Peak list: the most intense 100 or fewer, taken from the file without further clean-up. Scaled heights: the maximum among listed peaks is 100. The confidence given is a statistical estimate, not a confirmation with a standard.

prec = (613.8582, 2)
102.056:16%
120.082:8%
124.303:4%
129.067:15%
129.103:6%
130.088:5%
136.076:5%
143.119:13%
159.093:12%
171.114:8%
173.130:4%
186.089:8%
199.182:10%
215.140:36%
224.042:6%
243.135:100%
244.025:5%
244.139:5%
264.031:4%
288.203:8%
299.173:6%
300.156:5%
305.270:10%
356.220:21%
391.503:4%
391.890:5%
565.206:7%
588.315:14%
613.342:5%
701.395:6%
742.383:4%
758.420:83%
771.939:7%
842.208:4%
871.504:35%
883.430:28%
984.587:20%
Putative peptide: LEIIGLNGEIR (very strong)
Precursor error: -1.0 ppm
Bonds covered: 6 of 10
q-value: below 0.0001
Protein: Cell division topological determinant MinJ (minJ, O34375)
Position in protein: 355-365
Order taken from the database: L1-E2, N7-E9, I10-R11
Explained peaks: immonium E 102.056; IG-CO internal 143.119; IG internal 171.114; a2 215.140; b2 243.135; b2 13C 244.139; y2 288.203; GEI internal 300.156; b3 356.220; y5 588.315; y6 701.395; y7 758.420; y8 871.504; y9 984.587

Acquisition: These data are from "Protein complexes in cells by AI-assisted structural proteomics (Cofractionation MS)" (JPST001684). Sample species: Bacillus subtilis subsp. subtilis str. 168. Sample conditions: strain: 168. Digestion was done with trypsin. Measured on Q Exactive.